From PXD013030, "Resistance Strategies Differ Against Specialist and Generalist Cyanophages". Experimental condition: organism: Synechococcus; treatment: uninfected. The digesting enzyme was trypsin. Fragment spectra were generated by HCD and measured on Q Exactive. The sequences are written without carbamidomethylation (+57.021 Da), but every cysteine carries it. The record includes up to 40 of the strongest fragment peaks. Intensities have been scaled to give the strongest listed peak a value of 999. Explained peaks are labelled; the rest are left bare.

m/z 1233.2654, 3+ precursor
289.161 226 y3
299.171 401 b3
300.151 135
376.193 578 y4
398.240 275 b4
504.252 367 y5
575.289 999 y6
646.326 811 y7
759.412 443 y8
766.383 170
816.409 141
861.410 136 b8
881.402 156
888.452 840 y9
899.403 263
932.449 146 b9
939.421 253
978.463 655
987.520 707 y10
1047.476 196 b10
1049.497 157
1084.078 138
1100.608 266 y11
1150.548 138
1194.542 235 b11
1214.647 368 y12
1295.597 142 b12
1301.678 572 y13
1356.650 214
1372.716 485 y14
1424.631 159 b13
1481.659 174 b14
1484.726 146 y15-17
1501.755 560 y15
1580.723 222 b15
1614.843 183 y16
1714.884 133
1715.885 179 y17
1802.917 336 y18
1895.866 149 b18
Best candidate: VQAVSTQM[Oxidation]ADFTEGVDTVSTLEASNLVELAAQSGGR (confidence 99%)
Mods: oxidation on M8 | Elemental formula: C154H253N43O60S | Precursor mass error: -1.2 ppm | Cleavages seen: 26 of 35 | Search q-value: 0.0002 | Observed mass: 3696.774 Da